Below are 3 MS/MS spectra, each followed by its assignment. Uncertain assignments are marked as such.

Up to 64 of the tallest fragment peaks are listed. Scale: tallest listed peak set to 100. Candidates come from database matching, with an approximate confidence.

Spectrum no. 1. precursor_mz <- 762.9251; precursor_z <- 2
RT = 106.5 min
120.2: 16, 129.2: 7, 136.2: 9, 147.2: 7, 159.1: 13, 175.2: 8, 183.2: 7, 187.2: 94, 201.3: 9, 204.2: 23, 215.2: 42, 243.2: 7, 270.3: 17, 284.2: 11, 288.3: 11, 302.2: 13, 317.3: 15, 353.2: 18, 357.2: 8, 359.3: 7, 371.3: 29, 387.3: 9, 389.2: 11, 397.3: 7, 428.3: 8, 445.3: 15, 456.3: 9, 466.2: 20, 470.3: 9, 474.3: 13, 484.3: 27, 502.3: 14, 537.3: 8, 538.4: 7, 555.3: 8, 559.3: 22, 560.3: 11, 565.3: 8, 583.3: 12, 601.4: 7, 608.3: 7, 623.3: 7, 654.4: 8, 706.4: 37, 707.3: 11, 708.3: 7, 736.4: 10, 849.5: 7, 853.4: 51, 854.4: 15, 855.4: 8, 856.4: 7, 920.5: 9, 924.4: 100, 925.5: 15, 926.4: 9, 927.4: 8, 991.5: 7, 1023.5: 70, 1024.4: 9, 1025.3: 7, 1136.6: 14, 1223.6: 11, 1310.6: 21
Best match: TLSSLVAFFNQLGK
Conf.: 99%
Runners-up: -
Theoretical neutral mass: 1523.8348 Da; Explained intensity: 71%; Taxon: Salmonella phage; Specificity: one end was not made by the enzyme; Residues whose order the peaks leave open: T1-L2
Peaks accounted for: 120.2 imm. F; 129.2 y1-H2O; 147.2 y1; 187.2 a2; 204.2 y2; 215.2 b2; 284.2 b3-H2O; 302.2 b3; 317.3 y3; 371.3 b4-H2O; 389.2 b4; 428.3 y4-NH3; 445.3 y4; 474.3 a5; 484.3 b5-H2O; 502.3 b5; 559.3 y5; 583.3 b6-H2O; 601.4 b6; 654.4 b7-H2O; 706.4 y6; 707.3 y6 iso1; 853.4 y7; 854.4 y7 iso1; 924.4 y8; 925.5 y8 iso1; 1023.5 y9; 1024.4 y9 iso1; 1136.6 y10; 1223.6 y11; 1310.6 y12

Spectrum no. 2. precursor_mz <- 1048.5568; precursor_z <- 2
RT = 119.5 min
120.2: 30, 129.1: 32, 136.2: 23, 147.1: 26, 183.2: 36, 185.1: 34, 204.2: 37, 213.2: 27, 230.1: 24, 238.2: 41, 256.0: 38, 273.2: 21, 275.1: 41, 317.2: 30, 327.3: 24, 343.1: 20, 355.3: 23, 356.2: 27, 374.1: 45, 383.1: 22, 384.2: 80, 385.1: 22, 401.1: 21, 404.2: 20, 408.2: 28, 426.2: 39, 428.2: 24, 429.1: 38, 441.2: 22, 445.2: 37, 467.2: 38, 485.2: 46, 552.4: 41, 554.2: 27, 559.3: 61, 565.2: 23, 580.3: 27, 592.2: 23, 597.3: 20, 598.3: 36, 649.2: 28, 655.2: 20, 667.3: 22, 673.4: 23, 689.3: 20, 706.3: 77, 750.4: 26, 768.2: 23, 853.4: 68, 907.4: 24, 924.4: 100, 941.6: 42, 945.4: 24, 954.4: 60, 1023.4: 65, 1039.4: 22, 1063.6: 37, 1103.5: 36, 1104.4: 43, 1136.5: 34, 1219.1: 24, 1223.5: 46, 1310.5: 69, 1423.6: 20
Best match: STPSAQTLSSLVAFFNQLGK
Conf.: 99%
Runners-up: -
Theoretical neutral mass: 2095.0950 Da; Explained intensity: 47%; Taxon: Salmonella phage; Specificity: one end was not made by the enzyme; Residues whose order the peaks leave open: S1-T2, P3-T7
Peaks accounted for: 120.2 imm. F; 129.1 y1-H2O; 147.1 y1; 204.2 y2; 317.2 y3; 355.3 b4-H2O; 426.2 b5-H2O; 428.2 y4-NH3; 445.2 y4; 554.2 b6-H2O; 559.3 y5; 655.2 b7-H2O; 673.4 b7; 689.3 y6-NH3; 706.3 y6; 768.2 b8-H2O; 853.4 y7; 907.4 y8-NH3; 924.4 y8; 954.4 y18++; 1023.4 y9; 1039.4 prec-H2O++; 1136.5 y10; 1223.5 y11; 1310.5 y12; 1423.6 y13

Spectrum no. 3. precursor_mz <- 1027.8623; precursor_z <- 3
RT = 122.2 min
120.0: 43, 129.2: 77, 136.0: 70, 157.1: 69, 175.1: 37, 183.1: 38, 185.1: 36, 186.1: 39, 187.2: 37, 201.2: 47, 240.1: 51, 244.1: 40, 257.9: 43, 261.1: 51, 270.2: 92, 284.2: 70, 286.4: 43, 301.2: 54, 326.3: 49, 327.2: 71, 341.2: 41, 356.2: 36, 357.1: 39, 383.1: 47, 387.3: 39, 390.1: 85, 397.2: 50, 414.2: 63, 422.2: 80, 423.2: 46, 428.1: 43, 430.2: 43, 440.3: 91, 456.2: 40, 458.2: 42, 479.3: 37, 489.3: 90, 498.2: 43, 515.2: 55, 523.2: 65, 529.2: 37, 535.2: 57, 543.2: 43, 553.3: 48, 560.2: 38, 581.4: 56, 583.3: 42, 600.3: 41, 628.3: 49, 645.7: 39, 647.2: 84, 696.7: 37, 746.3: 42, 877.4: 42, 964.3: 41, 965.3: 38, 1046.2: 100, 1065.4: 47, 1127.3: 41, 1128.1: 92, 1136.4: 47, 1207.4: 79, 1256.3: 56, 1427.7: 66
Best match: GVLSTIGSIYGEQDAVVK(cam)AATSMVSAVEGGK
Conf.: 80%
Runners-up: -
Peaks accounted for: 136.0 imm. Y; 157.1 b2; 261.1 y3; 270.2 b3; 357.1 b4; 390.1 y4; 458.2 b5; 489.3 y5; 560.2 y6; 628.3 b7; 647.2 y7; 877.4 y9; 964.3 y10; 1046.2 y21++; 1065.4 y11; 1127.3 y22++; 1136.4 y12; 1207.4 y13; 1256.3 y25++

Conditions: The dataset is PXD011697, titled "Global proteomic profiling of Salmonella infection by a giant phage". The sample was taken from Salmonella phage SPN3US. Conditions of this sample: material: cells; medium: M9CA medium with glucose. The digestion used trypsin. Mass spectrometer used: Orbitrap Fusion Lumos. Low-resolution MS/MS; allow 0.5 m/z on fragment masses.